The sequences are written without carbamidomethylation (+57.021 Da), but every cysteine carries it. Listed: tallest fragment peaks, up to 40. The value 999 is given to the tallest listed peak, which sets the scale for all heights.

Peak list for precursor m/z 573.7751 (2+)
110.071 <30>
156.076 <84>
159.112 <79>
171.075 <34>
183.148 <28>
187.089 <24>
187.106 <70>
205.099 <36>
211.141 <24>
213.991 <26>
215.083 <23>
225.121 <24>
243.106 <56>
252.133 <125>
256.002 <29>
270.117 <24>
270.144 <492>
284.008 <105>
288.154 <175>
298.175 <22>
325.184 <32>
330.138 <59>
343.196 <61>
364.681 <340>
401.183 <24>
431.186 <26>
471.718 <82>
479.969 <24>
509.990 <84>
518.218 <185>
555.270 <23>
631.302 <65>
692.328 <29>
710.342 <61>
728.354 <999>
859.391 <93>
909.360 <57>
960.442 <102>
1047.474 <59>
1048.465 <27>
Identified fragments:
* 110.071 = Imm-H
* 156.076 = y1
* 159.112 = a2
* 183.148 = int(PL-CO)
* 187.106 = b2
* 211.141 = int(PL)
* 243.106 = y2
* 270.144 = b3-H2O
* 288.154 = b3
* 298.175 = int(PLS)
* 330.138 = y3
* 364.681 = y7^2
* 401.183 = b4-H2O
* 431.186 = y4
* 471.718 = y9-H2O^2
* 518.218 = y5
* 631.302 = y6
* 710.342 = y7-H2O
* 728.354 = y7
* 859.391 = y8
* 960.442 = y9
* 1047.474 = y10
First choice: VSTMPLSTSSH
Estimated confidence: 0.99
Calculated monoisotopic mass: 1145.5387 Da; Protein match: CCR4-NOT transcription complex subunit 4 (CNOT4, O95628); Protein positions: 549-559; Observed mass: 1145.536 Da

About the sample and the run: The sample derives from Homo sapiens. Precursor fragmentation: HCD.